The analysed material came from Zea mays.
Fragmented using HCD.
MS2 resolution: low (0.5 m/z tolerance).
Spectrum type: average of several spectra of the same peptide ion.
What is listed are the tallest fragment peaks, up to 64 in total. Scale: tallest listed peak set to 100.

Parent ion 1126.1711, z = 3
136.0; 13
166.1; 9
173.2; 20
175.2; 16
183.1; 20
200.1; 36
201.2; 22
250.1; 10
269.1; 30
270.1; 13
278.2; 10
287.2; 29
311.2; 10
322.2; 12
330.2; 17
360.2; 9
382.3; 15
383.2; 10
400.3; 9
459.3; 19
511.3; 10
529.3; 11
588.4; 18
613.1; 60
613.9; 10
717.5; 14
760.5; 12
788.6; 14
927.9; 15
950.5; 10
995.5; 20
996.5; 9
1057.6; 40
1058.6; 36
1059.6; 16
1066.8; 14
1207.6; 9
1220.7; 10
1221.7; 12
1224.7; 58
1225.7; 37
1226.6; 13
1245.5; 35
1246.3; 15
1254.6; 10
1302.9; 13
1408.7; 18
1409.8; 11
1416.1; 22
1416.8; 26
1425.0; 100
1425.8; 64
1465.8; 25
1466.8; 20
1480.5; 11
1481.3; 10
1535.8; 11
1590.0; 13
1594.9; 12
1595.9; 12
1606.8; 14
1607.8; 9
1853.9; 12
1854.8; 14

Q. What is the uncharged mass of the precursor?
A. Taking the proton mass 1.00728 off the m/z and then multiplying by 3 gives 3375.491 Da.

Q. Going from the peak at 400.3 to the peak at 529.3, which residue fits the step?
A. The match is glutamate (E): gap 129.0, residue mass 129.0.

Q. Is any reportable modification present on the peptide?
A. No, none to report.

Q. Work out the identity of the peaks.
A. 175.2 = y1 +R, 322.2 = y2 +F, 459.3 = y3 +H, 588.4 = y4 +E, 788.6 = y6 +TV, 1224.7 = y10, 613.1 = y10++, 1465.8 = y13 +GPS, 1594.9 = y14 +E, 1853.9 = y17 +GSD, 927.9 = y17++, 1066.8 = y19++ +YD, 1245.5 = y23++, 1302.9 = y24++ +D, 1425.0 = y26++ +PF, 950.5 = y26+++, 200.1 = b2 +AQ, 287.2 = b3 +S, 400.3 = b4 +L, 529.3 = b5 +E, 1057.6 = y19-H2O++, 183.1 = b2-NH3, 269.1 = b3-H2O, 382.3 = b4-H2O, 511.3 = b5-H2O, 1207.6 = y10-NH3 or y22-H2O++, 1408.7 = y12 or b13, 1225.7 = y10 isotope, 1466.8 = y13 isotope, 1595.9 = y14 isotope, 1854.8 = y17 isotope

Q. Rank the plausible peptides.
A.
* AQSLEPFDGSNVYDGSDEGPSPPNQTVEHFR (prob. 0.99)